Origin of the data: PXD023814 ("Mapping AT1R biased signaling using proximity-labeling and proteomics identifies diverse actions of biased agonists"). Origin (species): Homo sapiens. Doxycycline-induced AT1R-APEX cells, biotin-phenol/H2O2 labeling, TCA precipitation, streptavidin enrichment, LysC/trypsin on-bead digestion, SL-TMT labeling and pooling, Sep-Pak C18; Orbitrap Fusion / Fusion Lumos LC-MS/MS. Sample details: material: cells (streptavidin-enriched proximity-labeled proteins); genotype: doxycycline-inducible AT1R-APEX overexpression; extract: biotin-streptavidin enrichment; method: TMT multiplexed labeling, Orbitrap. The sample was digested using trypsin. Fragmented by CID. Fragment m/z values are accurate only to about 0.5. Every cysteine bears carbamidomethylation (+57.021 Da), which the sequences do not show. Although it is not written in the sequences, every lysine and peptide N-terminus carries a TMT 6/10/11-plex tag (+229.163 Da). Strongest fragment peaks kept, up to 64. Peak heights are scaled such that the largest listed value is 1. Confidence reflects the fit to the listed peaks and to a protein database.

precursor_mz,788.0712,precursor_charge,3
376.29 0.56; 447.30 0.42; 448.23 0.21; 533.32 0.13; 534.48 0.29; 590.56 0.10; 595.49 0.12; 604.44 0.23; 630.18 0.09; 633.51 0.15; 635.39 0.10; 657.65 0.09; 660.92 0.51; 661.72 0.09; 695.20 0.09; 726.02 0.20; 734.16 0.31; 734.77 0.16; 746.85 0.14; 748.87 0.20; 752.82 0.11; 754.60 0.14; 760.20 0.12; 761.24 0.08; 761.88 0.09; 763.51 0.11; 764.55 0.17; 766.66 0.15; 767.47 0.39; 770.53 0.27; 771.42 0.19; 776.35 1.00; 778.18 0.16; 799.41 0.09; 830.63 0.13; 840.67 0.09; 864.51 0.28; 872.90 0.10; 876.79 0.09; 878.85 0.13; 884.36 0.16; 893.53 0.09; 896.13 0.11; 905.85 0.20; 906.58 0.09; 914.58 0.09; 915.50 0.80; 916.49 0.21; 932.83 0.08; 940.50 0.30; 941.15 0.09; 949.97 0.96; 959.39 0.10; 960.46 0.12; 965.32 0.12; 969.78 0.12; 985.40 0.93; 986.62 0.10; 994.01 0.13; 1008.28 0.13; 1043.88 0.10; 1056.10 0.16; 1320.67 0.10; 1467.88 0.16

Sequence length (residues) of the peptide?
Length: 17 residues.

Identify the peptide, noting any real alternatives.
1) QAYADDNSLLFMETSAK (confident)

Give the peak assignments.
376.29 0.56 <y1>; 447.30 0.42 <y2>; 448.23 0.21 <?>; 533.32 0.13 <?>; 534.48 0.29 <y3>; 590.56 0.10 <?>; 595.49 0.12 <b9-H2O(2+)>; 604.44 0.23 <b9(2+)>; 630.18 0.09 <?>; 633.51 0.15 <?>; 635.39 0.10 <?>; 657.65 0.09 <?>; 660.92 0.51 <b10(2+)>; 661.72 0.09 <?>; 695.20 0.09 <?>; 726.02 0.20 <?>; 734.16 0.31 <b11(2+)>; 734.77 0.16 <?>; 746.85 0.14 <?>; 748.87 0.20 <?>; 752.82 0.11 <?>; 754.60 0.14 <?>; 760.20 0.12 <?>; 761.24 0.08 <?>; 761.88 0.09 <?>; 763.51 0.11 <?>; 764.55 0.17 <y5>; 766.66 0.15 <?>; 767.47 0.39 <?>; 770.53 0.27 <?>; 771.42 0.19 <?>; 776.35 1.00 <?>; 778.18 0.16 <?>; 799.41 0.09 <?>; 830.63 0.13 <?>; 840.67 0.09 <?>; 864.51 0.28 <b13(2+)>; 872.90 0.10 <?>; 876.79 0.09 <?>; 878.85 0.13 <?>; 884.36 0.16 <?>; 893.53 0.09 <b6>; 896.13 0.11 <?>; 905.85 0.20 <?>; 906.58 0.09 <?>; 914.58 0.09 <?>; 915.50 0.80 <?>; 916.49 0.21 <?>; 932.83 0.08 <?>; 940.50 0.30 <?>; 941.15 0.09 <?>; 949.97 0.96 <?>; 959.39 0.10 <?>; 960.46 0.12 <?>; 965.32 0.12 <?>; 969.78 0.12 <?>; 985.40 0.93 <b16-H2O(2+)>; 986.62 0.10 <?>; 994.01 0.13 <b16(2+) or y16-H2O(2+)>; 1008.28 0.13 <?>; 1043.88 0.10 <?>; 1056.10 0.16 <?>; 1320.67 0.10 <b10>; 1467.88 0.16 <b11>

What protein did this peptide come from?
Ras-related protein Rab-5B (RAB5B, P61020), residues 149 to 165; number of other genes with the same peptide: 1.

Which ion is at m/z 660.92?
m/z 660.92: b10(2+), the first 10 residues (QAYADDNSLL), charge 2+.

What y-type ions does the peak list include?
y1, y2, y3 and y5.